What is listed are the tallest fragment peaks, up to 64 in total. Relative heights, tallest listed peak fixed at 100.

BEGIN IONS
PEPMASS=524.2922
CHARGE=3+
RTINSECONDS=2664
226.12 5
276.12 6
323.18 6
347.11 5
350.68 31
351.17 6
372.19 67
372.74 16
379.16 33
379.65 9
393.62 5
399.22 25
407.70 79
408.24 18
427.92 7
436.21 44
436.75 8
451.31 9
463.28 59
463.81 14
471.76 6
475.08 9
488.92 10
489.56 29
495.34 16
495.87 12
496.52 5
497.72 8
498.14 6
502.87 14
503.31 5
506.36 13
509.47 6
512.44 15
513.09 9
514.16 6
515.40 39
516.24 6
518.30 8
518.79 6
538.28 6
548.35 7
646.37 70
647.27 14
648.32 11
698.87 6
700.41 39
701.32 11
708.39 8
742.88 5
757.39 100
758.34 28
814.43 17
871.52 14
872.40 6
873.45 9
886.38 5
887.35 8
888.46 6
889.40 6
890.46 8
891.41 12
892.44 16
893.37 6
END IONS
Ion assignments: 276.12 [y2 +TR]; 347.11 [y3 +A]; 700.41 [y6 +PQQ]; 350.68 [y6++]; 757.39 [y7 +G]; 379.16 [y7++]; 463.28 [y9++ +PA]; 646.37 [b4]; 372.19 [b5++ +P]; 814.43 [b6 +A]; 407.70 [b6++]; 871.52 [b7 +G]; 436.21 [b7++]; 698.87 [b12++]; 518.30 [parent-H2O+++]; 647.27 [b4 isotope]; 701.32 [y6 isotope]; 758.34 [y7 isotope]; 872.40 [b7 isotope]
Rank 1: (+304.21)-GLGNPAGPQQATR, firm, 99%
Chemical formula: C60[13C]7H112N20[15N]2O21
Calculated monoisotopic mass: 1569.8548 Da
Error: -0.0 ppm
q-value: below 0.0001
Source protein: Serine phosphatase RsbU, regulator of sigma subunit (KY5_5192, A0A291QEI0)
Residues: 589-601
Species: Streptomyces formicae
Residues whose order the peaks leave open: G1-N4, P8-Q10

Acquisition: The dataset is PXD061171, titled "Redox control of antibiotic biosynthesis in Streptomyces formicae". The biological source of the sample is Streptomyces formicae. Experimental condition: material: whole-cell biomass; medium: SFM agar; time: 5 days growth. The protease here was trypsin. Instrument: Orbitrap Eclipse, CID. Fragment tolerance: 0.5 m/z.